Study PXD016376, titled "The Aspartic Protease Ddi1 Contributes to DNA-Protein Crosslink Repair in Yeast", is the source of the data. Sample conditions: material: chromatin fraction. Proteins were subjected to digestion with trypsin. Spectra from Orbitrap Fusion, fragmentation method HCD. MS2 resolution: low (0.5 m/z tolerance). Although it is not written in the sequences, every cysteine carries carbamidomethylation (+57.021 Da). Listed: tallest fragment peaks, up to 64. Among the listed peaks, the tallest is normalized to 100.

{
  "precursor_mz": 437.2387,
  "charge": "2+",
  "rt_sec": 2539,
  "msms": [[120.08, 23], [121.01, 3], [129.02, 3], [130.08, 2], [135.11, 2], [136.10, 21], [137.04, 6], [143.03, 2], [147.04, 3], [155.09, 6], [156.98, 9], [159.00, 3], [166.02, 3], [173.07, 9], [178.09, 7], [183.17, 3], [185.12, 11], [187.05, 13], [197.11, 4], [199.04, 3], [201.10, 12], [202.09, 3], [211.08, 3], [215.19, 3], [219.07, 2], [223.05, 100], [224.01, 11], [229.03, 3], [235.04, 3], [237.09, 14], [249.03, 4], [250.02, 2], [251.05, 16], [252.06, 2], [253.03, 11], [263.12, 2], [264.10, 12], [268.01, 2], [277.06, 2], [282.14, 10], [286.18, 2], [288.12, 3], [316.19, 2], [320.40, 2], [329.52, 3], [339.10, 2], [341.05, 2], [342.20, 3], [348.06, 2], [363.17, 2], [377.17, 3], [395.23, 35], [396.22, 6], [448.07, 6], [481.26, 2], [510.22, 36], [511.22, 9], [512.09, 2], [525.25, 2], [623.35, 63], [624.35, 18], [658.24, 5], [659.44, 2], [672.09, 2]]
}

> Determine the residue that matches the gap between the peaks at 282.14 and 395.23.
Gap 113.09: leucine or isoleucine (L/I), residue mass 113.08.

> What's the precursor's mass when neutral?
The value is 872.463 Da, the product of (m/z − 1.00728) and 2.

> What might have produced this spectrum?
SYLDLPR(+10.01)
Certainty: almost certain, 98%

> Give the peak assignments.
* 185.12 = y1
* 282.14 = y2
* 395.23 = y3
* 510.22 = y4
* 623.35 = y5
* 251.05 = b2
* 264.10 = y2-H2O
* 223.05 = a2
* 136.10 = Y immonium
* 396.22 = y3 M+1
* 511.22 = y4 M+1
* 624.35 = y5 M+1

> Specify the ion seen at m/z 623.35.
The signal at m/z 623.35 corresponds to y5, namely the last 5 residues (LDLPR), charge 1+.

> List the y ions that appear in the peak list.
y1, y2, y3, y4 and y5.

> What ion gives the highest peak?
At m/z 223.05 the ion is a2, which denotes the first 2 residues (SY), charge 1+, minus CO.

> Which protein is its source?
Endoplasmic oxidoreductin-1 (ERO1, Q03103), residues 518 to 524.